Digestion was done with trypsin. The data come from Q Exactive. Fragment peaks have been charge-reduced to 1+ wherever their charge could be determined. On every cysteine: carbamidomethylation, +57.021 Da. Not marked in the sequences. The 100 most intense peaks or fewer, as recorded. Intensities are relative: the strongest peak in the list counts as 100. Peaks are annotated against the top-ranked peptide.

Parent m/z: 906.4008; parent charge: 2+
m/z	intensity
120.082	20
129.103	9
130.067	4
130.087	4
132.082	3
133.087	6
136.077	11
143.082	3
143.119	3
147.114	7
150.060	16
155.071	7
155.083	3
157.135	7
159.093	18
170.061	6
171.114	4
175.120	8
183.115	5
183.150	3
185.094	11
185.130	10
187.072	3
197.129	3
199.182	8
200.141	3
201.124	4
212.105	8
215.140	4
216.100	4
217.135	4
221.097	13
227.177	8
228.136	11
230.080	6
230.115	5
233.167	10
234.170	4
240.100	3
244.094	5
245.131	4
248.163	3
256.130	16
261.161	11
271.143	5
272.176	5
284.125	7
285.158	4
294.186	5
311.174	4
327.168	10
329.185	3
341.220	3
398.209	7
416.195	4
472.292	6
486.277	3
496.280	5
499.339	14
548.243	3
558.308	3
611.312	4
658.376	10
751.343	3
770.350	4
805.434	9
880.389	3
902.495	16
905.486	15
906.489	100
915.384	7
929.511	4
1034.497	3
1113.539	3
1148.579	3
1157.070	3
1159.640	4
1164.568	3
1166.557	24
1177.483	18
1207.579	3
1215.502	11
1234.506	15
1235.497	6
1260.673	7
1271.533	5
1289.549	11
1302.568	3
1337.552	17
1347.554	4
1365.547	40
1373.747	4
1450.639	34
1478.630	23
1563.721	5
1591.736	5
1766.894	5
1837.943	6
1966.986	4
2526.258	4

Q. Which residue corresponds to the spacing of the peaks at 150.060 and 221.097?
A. The separation is 71.037, consistent with alanine (A) at residue mass 71.037.

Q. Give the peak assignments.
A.
120.082: imm F
150.060: y1
216.100: a3
221.097: y2
244.094: b3
915.384: b8
1164.568: y10-H2O
1177.483: b10
1234.506: b11
1337.552: a12
1365.547: b12
1450.639: a13
1478.630: b13

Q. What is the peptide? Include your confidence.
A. GGEQEEERFDGMLLAM
Chance of being right: 99%

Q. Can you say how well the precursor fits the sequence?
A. theoretical_mz=906.4006; error=+0.3 ppm.

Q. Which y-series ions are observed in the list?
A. y1 and y2.

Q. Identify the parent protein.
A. Nuclear migration protein nudC (NUDC, Q9Y266), residues 2 to 17.